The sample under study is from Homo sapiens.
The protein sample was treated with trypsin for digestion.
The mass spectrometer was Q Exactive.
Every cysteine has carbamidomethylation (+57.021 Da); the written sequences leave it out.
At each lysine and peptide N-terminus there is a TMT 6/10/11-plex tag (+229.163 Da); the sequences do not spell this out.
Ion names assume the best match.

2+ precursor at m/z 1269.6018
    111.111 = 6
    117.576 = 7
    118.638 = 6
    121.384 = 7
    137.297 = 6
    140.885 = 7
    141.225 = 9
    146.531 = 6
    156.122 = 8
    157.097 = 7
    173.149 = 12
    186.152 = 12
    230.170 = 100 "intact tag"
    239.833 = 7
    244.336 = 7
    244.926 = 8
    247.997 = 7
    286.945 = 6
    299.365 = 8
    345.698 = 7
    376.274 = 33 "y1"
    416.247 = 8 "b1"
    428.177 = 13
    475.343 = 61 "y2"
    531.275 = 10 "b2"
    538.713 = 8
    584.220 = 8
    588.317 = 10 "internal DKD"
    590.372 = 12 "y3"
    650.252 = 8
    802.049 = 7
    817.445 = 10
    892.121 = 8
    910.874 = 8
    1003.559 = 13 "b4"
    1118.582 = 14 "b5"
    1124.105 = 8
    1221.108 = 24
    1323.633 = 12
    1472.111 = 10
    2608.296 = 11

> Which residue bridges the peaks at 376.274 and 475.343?
Gap of 99.069 observed, consistent with residue mass 99.068 for valine (V).

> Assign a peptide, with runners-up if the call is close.
WDKDDFES(ph)EEEDVK 0.99

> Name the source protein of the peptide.
E3 ubiquitin-protein ligase RBBP6 (RBBP6, Q7Z6E9), residues 1321 to 1334.

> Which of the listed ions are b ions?
b1, b2, b4 and b5.

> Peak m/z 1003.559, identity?
m/z 1003.559, ion b4, the first 4 residues (WDKD), charge 1+.

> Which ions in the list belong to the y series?
y1, y2 and y3.